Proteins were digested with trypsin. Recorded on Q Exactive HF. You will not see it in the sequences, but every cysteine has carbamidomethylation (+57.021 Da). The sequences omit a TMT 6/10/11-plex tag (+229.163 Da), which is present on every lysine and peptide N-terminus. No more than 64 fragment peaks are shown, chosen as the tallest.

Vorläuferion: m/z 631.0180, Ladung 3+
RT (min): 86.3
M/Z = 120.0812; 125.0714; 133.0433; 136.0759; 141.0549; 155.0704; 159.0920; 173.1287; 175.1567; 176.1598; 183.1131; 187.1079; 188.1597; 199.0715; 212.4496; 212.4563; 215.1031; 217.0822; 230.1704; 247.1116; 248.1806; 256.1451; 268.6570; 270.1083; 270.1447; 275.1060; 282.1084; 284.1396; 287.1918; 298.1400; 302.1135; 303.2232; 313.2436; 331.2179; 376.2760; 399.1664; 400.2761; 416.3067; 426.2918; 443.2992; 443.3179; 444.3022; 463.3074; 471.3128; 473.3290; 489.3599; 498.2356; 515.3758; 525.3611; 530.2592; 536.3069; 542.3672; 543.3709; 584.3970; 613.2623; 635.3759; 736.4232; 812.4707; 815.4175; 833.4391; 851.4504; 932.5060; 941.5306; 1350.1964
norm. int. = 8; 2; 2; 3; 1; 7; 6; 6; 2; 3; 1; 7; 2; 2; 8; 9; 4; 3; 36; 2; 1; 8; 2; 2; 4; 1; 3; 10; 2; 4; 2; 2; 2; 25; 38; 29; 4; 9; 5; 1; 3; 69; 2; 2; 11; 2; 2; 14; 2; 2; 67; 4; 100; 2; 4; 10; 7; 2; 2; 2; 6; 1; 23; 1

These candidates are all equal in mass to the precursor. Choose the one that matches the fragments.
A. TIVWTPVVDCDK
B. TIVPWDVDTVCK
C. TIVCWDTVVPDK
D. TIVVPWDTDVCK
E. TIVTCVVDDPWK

The answer is B.

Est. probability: 99%
Peak assignments: 376.2760 y1 | 536.3069 y2 | 268.6570 y2^2 | 635.3759 y3 | 736.4232 y4 | 851.4504 y5 | 331.2179 b1 | 444.3022 b2 | 543.3709 b3 | 941.5306 b6 | 833.4391 y5-H2O | 932.5060 y6-H2O | 426.2918 b2-H2O | 525.3611 b3-H2O | 303.2232 a1 | 416.3067 a2 | 515.3758 a3 | 187.1079 int(DV-CO) | 199.0715 int(DT-H2O) | 215.1031 int(DV) | 217.0822 int(DT) | 256.1451 int(PW-CO) | 284.1396 int(PW) | 302.1135 int(WD) | 399.1664 int(PWD) | 498.2356 int(VPWD) | 613.2623 int(PWDVD) | 133.0433 immonium C(cam) | 159.0920 immonium W | 230.1704 tag ion